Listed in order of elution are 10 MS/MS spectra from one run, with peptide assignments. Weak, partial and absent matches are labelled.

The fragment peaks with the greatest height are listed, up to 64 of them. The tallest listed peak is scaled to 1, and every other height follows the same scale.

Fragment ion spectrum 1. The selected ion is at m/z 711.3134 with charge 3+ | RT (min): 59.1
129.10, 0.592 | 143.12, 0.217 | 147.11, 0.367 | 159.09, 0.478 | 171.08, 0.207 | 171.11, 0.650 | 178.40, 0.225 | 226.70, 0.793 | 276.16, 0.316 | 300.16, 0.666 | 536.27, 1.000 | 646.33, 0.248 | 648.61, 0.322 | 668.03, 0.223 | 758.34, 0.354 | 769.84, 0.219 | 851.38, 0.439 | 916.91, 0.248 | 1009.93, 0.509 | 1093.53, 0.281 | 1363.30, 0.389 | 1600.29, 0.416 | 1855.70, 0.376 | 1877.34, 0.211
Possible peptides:
* LGEMWNNTAADDKQPYEK plus a sodium ion in place of a proton (+21.982 Da), site not determined	toss-up
Peaks accounted for: y1-H2O = 129.10, a2 = 143.12, y1 = 147.11, W immonium = 159.09, b2 = 171.11, y2 = 276.16, b3 = 300.16, y4 = 536.27, y5-H2O = 646.33, y13^2+ = 758.34, y14^2+ = 851.38, y15^2+ = 916.91, y17^2+ = 1009.93

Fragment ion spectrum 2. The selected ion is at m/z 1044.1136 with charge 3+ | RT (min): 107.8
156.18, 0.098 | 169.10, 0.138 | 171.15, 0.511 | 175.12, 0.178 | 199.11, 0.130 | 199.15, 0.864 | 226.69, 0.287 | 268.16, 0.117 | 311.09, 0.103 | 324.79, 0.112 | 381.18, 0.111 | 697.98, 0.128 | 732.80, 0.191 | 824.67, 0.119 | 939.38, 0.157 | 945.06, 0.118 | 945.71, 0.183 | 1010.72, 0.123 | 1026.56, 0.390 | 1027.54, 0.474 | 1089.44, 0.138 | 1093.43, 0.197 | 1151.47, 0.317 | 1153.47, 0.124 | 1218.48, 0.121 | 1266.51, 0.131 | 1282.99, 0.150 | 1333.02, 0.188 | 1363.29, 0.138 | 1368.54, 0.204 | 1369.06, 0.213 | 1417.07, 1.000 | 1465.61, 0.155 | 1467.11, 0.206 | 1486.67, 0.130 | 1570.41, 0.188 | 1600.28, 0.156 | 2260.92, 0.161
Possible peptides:
* VVVPATEEEAEVDEFPTDGEMSAQEEDR plus a sodium ion in place of a proton (+21.982 Da), site not determined	toss-up
Peaks accounted for: PA internal = 169.10, a2 = 171.15, y1 = 175.12, PT internal = 199.11, b2 = 199.15, y13^2+ = 732.80, y16^2+ = 939.38, y10 = 1151.47, y20^2+ = 1153.47, y11 = 1266.51, y23^2+ = 1333.02, y24^2+ = 1368.54, y25^2+ = 1417.07

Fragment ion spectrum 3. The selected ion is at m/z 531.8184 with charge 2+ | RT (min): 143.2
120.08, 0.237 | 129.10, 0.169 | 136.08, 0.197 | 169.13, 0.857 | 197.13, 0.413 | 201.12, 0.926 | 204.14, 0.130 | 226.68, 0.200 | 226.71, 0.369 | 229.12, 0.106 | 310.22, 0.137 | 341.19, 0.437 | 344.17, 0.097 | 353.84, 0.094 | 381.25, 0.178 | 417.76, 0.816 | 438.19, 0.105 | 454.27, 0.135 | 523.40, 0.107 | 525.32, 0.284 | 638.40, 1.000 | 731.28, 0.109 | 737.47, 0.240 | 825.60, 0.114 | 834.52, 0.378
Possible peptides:
* DLPVLAIHGK	near certain
Molecular formula: C49H83N13O13
Theoretical neutral mass: 1061.6233 Da
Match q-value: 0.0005
From protein: ATP-dependent RNA helicase DDX18 (DDX18, Q9NVP1)
Protein's organism: Homo sapiens
Peaks accounted for: y1-H2O = 129.10, PV-CO internal = 169.13, PV internal = 197.13, a2 = 201.12, y2 = 204.14, b2 = 229.12, LPV internal = 310.22, y3 = 341.19, PVLA internal = 381.25, y8^2+ = 417.76, y4 = 454.27, y5 = 525.32, y6 = 638.40, y7 = 737.47, y8 = 834.52

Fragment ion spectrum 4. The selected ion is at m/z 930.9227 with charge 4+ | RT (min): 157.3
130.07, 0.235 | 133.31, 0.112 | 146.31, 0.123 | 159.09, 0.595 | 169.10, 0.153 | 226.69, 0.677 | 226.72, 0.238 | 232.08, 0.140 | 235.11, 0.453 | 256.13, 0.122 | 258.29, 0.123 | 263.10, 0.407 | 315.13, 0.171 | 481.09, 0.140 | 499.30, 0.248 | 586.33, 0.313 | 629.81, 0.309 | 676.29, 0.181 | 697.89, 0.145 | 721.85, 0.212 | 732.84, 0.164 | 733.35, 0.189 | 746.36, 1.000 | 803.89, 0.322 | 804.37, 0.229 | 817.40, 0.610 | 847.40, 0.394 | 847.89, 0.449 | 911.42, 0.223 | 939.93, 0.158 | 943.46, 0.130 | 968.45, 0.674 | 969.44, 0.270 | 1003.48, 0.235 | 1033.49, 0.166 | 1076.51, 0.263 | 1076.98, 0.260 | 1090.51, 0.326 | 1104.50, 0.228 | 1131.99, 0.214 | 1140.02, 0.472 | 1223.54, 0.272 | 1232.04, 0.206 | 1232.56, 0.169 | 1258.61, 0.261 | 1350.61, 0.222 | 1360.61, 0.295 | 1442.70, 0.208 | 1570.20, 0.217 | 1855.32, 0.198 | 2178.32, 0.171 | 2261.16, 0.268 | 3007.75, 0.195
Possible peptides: unidentified

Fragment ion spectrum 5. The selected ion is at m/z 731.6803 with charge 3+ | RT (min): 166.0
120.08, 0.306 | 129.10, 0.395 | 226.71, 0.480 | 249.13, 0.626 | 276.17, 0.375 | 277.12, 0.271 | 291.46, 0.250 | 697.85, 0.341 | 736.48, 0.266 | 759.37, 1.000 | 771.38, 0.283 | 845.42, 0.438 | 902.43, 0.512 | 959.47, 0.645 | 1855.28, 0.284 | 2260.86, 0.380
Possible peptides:
* EFLDFFWDIAKPEQETR + a sodium ion in place of a proton (+21.982 Da) (site open)	toss-up
Peaks accounted for: F immonium = 120.08, a2 = 249.13, y2 = 276.17, b2 = 277.12, y11^2+ = 697.85, y6 = 759.37, y12^2+ = 771.38, y14^2+ = 902.43

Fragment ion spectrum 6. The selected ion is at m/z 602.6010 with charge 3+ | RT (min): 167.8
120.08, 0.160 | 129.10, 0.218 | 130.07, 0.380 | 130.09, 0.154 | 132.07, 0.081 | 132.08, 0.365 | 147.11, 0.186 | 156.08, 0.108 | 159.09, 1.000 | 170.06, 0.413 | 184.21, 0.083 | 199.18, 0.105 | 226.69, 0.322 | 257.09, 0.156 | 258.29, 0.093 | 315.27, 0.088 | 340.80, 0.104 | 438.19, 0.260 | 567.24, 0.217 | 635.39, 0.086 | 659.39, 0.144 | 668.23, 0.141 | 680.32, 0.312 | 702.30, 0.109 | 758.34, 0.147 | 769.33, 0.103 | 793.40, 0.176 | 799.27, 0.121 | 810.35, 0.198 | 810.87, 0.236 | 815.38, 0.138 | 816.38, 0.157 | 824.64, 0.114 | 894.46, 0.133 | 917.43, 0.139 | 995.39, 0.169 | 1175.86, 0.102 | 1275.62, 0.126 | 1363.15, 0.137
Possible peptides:
* WSQEDMLTLLEC[Carbamidomethyl]MK with a sodium ion in place of a proton (+21.982 Da) (unlocalised)	very likely
From protein: Nucleolar transcription factor 1 (UBTF, P17480)
Protein's organism: Homo sapiens
Peaks accounted for: y1-H2O = 129.10, y1-NH3 = 130.09, y1 = 147.11, W immonium = 159.09, y3 = 438.19, y4 = 567.24, b5 = 668.23, y5 = 680.32, y12-NH3^2+ = 758.34, y6 = 793.40, b6 = 799.27, y13^2+ = 810.35, y7 = 894.46, b8-H2O = 995.39

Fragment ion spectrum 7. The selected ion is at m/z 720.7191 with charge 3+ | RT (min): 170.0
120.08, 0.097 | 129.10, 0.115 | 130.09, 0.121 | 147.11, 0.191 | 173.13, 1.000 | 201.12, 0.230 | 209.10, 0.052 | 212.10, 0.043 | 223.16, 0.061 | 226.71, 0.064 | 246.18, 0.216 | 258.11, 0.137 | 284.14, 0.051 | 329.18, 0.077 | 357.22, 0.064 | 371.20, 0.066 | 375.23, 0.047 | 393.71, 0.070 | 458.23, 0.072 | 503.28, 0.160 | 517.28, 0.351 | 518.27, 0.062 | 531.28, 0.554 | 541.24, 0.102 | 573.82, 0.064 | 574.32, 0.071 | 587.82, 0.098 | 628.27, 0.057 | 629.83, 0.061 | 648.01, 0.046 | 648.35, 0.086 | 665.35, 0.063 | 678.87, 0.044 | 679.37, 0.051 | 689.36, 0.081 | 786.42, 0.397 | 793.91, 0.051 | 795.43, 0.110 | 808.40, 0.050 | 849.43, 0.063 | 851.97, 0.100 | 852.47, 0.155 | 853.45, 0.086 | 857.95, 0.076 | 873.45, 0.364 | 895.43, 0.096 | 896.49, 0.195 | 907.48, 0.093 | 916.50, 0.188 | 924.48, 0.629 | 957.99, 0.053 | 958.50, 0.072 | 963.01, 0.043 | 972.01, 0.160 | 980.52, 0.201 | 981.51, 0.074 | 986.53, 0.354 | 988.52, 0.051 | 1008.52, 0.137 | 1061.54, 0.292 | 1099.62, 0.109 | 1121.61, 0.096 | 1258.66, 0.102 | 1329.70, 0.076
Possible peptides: no confident match

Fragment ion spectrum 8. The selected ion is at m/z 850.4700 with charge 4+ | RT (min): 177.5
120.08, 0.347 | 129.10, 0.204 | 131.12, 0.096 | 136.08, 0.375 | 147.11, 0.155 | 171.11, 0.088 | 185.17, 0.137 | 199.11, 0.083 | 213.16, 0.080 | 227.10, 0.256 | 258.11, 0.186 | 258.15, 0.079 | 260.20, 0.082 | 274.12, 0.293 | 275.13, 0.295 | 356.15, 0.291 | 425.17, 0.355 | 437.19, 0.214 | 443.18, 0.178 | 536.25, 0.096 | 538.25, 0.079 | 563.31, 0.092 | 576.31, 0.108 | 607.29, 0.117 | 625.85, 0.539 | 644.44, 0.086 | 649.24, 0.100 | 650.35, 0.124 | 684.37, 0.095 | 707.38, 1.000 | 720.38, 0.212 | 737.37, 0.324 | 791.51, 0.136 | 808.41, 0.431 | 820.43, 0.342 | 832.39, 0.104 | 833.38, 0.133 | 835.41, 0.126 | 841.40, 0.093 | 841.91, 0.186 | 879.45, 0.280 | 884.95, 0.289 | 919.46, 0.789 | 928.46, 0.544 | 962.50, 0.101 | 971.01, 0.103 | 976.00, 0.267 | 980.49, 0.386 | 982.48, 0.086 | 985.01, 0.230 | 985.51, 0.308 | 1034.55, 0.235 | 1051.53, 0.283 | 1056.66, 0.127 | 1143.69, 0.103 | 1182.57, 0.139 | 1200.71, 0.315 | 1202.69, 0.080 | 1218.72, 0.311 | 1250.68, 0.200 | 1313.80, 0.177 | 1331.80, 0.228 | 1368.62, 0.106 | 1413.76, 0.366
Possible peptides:
* HHYLRPSLFVYPEESLVIGSST[Dehydrated]LFSALLIK	toss-up
* HHYLRPSLFVYPEESLVIGSS[Dehydrated]TLFSALLIK	long shot
* HHYLRPSLFVYPEESLVIGS[Dehydrated]STLFSALLIK	long shot
From protein: X-ray repair cross-complementing protein 6 (XRCC6, P12956)
Protein's organism: Homo sapiens
Peaks accounted for under the best match: F immonium = 120.08, y1-H2O = 129.10, Y immonium = 136.08, y1 = 147.11, IG internal = 171.11, LV-CO internal = 185.17, PE-CO internal = 199.11, LV internal = 213.16, PE internal = 227.10, IGS internal = 258.15, y2 = 260.20, b2 = 275.13, PEE internal = 356.15, PEES internal = 443.18, b9^2+ = 576.31, b10^2+ = 625.85, y6 = 644.44, b5 = 707.38, y7 = 791.51, b13^2+ = 820.43, b14^2+ = 884.95, b15-H2O^2+ = 919.46, b15^2+ = 928.46, b16-H2O^2+ = 976.00, b16^2+ = 985.01, b16^2+ isotope = 985.51, b17^2+ = 1034.55, y10-H2O = 1056.66, y11-H2O = 1143.69, y12-H2O = 1200.71, y12 = 1218.72, b10 = 1250.68, y13-H2O = 1313.80, y13 = 1331.80, b11 = 1413.76

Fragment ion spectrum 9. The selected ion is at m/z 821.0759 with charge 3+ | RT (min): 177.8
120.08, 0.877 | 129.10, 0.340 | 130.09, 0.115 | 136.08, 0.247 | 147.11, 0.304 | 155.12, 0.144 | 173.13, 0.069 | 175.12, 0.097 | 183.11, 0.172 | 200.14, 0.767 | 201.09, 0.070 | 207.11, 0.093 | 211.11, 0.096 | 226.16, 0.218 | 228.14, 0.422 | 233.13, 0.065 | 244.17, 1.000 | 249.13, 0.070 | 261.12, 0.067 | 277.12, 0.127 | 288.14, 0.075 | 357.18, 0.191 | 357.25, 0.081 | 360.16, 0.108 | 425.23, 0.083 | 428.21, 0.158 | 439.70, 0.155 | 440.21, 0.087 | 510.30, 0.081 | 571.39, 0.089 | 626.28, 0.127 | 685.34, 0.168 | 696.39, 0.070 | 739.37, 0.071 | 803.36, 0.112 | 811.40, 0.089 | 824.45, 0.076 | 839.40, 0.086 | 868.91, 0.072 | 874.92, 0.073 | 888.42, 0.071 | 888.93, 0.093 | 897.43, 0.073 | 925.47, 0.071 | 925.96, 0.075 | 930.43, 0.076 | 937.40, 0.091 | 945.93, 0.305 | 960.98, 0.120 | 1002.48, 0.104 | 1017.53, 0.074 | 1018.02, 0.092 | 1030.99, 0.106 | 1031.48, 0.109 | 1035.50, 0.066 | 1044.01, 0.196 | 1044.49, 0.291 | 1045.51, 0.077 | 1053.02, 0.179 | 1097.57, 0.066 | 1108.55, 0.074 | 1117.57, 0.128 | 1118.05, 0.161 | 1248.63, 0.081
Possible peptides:
* NLEALALDLMEPEQAVDLTLPK with a calcium ion in place of two protons (+37.947 Da); the site is not settled	very likely
From protein: X-ray repair cross-complementing protein 6 (XRCC6, P12956)
Protein's organism: Homo sapiens
Peaks accounted for: y1-H2O = 129.10, y1-NH3 = 130.09, y1 = 147.11, a2 = 200.14, EA internal = 201.09, b2-NH3 = 211.11, y2-H2O = 226.16, b2 = 228.14, y2 = 244.17, b3 = 357.18, y3 = 357.25, b4 = 428.21, y5 = 571.39, y14^2+ = 811.40, y15^2+ = 868.91, y17^2+ = 960.98, y18^2+ = 1017.53, y19^2+ = 1053.02, y20-H2O^2+ = 1108.55, y20^2+ = 1117.57, y11 = 1248.63

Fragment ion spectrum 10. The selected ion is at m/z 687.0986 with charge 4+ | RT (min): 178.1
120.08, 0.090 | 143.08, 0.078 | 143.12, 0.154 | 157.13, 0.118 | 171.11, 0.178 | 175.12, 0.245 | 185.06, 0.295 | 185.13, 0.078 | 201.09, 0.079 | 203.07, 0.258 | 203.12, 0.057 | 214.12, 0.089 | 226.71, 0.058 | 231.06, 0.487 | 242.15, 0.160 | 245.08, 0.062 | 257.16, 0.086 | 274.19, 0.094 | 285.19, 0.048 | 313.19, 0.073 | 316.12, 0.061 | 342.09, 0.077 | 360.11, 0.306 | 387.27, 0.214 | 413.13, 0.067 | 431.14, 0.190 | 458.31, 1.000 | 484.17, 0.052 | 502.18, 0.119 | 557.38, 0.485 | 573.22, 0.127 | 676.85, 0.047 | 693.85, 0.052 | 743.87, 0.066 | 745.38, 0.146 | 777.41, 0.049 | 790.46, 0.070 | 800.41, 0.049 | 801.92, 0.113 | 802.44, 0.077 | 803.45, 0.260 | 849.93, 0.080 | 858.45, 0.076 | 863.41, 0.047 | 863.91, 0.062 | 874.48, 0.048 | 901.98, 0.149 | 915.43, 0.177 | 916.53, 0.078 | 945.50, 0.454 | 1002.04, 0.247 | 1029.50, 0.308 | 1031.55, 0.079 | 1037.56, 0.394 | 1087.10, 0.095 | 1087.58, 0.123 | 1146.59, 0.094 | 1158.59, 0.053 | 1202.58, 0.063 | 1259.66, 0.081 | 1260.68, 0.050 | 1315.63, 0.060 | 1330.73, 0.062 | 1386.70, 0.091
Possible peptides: no peptide assigned

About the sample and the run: Taxon: Homo sapiens. The study asks how G-quadruplex structures in core promoter DNA influence transcription by identifying nuclear proteins that bind a biotin-labeled G4-forming core promoter DNA. Pull-downs with HEK293T nuclear extract were done with or without the G4-stabilizing ligand TMPyP4 (20 µM). Conditions of this sample: strain: HEK293T; material: nuclear extract; extract: pull-down with biotinylated G4-containing core promoter DNA; treatment: vehicle (DMSO). Proteins were proteolysed with trypsin. Data were collected with HCD fragmentation on Orbitrap Exploris 480.